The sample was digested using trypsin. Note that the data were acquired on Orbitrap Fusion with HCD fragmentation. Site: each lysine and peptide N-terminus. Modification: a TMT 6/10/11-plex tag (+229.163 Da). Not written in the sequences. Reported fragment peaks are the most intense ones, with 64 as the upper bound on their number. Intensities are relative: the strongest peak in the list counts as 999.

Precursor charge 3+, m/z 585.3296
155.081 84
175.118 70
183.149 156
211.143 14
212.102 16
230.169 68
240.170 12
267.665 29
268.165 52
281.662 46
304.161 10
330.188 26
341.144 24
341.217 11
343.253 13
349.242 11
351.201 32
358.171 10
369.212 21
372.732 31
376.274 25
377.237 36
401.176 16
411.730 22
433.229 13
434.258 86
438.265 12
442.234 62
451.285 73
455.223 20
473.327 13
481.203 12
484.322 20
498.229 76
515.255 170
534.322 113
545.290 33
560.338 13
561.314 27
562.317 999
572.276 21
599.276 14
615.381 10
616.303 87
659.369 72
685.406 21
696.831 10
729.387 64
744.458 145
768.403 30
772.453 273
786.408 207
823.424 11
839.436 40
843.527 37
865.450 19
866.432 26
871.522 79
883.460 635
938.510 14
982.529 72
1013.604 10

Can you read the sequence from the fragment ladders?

From precursor m/z 585.3296 and charge 3+, the neutral mass comes to 1752.967 Da.

Take water plus a proton (19.018) as the start and read the y series from the C-terminus:
y1 175.118: +156.100 = R
y2 304.161: +129.043 = E
y4 515.255: +211.094 = a gap (could be N + P, in either order)
y5 616.303: +101.048 = T
y6 729.387: +113.084 = L/I
y7 786.408: +57.021 = G
y8 883.460: +97.052 = P
y9 982.529: +99.069 = V
Taking the last y ion from MH+ leaves 771.45 = residues not identified by this step

Starting from a proton (1.007), the b series reads from the N-terminus:
b1 377.237: +376.230 = F with the terminal +229.16
b2 434.258: +57.021 = G
b3 562.317: +128.059 = Q
b4 659.369: +97.052 = P
b5 772.453: +113.084 = L/I
b6 871.522: +99.069 = V

The steps fix FGQPLVPGLT<211.094>ER, where a mass stands for residues that they leave open. L stands for leucine or isoleucine, which have the same mass.

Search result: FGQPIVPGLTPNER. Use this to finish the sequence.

The gap of 211.094 is PN, calculated 211.096.
Total: 1752.973 Da calculated, 1752.967 Da from the precursor.

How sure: near certain, 99%
Fragment matches: 562.317 (b3), 883.460 (y8), 772.453 (b5), 786.408 (y7), 515.255 (y4), 183.149 (internal PI-28), 744.458 (a5), 534.322 (a3), 616.303 (y5), 434.258 (b2), 155.081 (internal PG), 871.522 (b6), 498.229 (y4-17), 659.369 (b4), 982.529 (y9), 175.118 (y1), 230.169 (tag ion), 729.387 (y6), 442.234 (y8^2+), 268.165 (internal PGL), 843.527 (a6), 377.237 (b1), 545.290 (b3-17), 768.403 (y7-18), 866.432 (y8-17), 341.144 (internal PNE), 369.212 (internal PGLT), 865.450 (y8-18), 212.102 (internal PN), 401.176 (y3-17), 211.143 (internal PI), 599.276 (y5-17), 433.229 (y8-18^2+), 349.242 (a1), 304.161 (y2)